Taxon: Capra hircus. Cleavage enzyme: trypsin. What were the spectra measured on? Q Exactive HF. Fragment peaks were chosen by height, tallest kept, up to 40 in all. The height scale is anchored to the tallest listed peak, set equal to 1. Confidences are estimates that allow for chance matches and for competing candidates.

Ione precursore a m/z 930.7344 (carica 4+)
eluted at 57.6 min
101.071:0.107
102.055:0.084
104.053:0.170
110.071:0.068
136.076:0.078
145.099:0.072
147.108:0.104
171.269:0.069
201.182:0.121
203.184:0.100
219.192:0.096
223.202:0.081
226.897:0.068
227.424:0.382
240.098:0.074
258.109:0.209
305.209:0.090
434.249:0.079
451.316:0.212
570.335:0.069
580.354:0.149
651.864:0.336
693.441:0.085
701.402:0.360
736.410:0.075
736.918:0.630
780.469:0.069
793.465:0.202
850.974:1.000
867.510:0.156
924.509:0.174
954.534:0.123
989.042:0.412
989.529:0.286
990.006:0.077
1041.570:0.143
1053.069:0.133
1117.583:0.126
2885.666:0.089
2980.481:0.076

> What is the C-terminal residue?
Lysine, K.

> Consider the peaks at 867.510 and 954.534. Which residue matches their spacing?
Between the peaks lies a gap of 87.024, matching serine (S), for which the residue mass is 87.032.

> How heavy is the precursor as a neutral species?
The value is 3718.908 Da, the product of (m/z − 1.00728) and 4.

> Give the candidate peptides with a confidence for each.
  [+304.2054]-EK[+304.2054]LC[+57.0215]YVALDFEQEMATAASSSSLEK[+304.2054], high

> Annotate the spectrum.
101.07 -> imm. Q, 102.06 -> imm. E, 104.05 -> imm. M, 136.08 -> imm. Y, 240.10 -> int(EQ-H2O), 258.11 -> int(EQ), 305.21 -> tag ion, 434.25 -> b1, 451.32 -> y1, 570.34 -> b4++, 580.35 -> y2, 651.86 -> b5++, 693.44 -> y3, 701.40 -> b6++, 736.92 -> b7++, 780.47 -> y4, 793.47 -> b8++, 850.97 -> b9++, 867.51 -> y5, 924.51 -> b10++, 954.53 -> y6, 989.04 -> b11++, 1041.57 -> y7, 1053.07 -> b12++, 1117.58 -> b13++

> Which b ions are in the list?
b1, b4, b5, b6, b7, b8, b9, b10, b11, b12 and b13.

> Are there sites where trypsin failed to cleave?
Count: 1. Location: after K2.

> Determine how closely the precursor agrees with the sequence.
Taking 930.7373 as the calculated m/z, the error equals -3.1 ppm.